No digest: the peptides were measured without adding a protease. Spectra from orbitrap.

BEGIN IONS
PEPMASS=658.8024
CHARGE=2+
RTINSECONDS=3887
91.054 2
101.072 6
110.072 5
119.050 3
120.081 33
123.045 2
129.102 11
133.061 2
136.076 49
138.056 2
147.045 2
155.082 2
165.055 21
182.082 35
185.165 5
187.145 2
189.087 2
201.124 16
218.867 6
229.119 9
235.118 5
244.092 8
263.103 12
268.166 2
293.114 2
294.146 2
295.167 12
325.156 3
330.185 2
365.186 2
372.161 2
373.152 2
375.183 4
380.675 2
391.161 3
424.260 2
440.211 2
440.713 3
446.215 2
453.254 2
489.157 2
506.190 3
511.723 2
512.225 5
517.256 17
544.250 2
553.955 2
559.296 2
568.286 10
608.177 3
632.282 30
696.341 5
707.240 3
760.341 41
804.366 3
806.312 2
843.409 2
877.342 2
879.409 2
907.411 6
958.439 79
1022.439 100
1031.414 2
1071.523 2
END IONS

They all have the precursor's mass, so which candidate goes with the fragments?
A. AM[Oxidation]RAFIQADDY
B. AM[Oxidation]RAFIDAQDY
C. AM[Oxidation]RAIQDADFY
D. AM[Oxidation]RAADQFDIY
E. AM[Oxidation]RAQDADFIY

Which one? D, AM[Oxidation]RAADQFDIY. Count of matched b and y ions: 3 for A, 3 for B, 4 for C, 11 for D and 8 for E.

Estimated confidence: 0.99
Fragment ions: 1022.439 is b9, 958.439 is b9-CH4SO, 136.076 is immonium Y, 760.341 is b7, 182.082 is y1, 120.081 is immonium F, 632.282 is b6, 517.256 is b5, 201.124 is int. DI-CO, 263.103 is int. FD, 295.167 is y2, 568.286 is b6-CH4SO, 229.119 is int. DI, 244.092 is int. DQ, 907.411 is b8, 101.072 is immonium Q, 696.341 is b7-CH4SO, 375.183 is b3, 391.161 is int. DQF, 506.190 is int. DQFD, 511.723 is b9++, 1071.523 is b10-CH4SO, 843.409 is b8-CH4SO, 380.675 is b7++, 372.161 is b7-NH3++, 155.082 is b2-CH4SO, 446.215 is b4